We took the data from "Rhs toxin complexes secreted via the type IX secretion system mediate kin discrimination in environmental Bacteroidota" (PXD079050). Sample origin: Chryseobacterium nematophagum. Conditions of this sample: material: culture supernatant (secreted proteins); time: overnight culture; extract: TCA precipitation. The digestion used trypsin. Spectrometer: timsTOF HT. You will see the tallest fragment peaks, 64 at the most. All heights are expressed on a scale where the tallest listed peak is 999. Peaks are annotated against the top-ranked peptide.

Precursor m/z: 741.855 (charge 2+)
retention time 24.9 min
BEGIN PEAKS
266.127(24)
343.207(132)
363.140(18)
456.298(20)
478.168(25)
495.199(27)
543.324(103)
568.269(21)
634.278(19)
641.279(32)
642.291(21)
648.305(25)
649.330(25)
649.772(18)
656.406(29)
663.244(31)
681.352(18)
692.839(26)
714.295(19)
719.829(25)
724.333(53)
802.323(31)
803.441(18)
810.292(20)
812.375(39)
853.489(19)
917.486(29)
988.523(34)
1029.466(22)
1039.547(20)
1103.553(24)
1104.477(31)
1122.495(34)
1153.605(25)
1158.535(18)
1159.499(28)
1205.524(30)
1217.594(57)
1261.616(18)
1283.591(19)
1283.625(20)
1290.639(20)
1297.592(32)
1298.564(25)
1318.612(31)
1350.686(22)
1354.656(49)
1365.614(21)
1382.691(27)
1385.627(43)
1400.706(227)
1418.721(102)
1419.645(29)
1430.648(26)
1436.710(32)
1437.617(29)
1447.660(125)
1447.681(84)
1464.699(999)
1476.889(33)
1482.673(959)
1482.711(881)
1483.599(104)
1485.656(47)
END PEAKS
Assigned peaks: y3 at 343.207, y4 at 456.298, y5 at 543.324, y6 at 656.406, y7 at 803.441, y8 at 917.486, y9 at 988.523, y10 at 1103.553, y11 at 1217.594, y12 at 1354.656, b2 at 266.127, b4 at 495.199, y8-CH4SO at 853.489, y10-CH4SO at 1039.547, b3-NH3 at 363.140, b4-NH3 at 478.168, b6-NH3 at 663.244, b7-NH3 at 810.292, b10-H2O at 1122.495, p at 1482.711
What it could be:
1) QHNDANM[Oxidation]ISIPAR [good, 90%]
PTMs: oxidation on M7 | Formula: C60H99N21O21S | Theoretical neutral mass: 1481.7045 Da | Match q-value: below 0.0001 | Species: Chryseobacterium nematophagum | Precursor neutral mass: 1481.695 Da | Order not fixed by the main ion series: P11-R13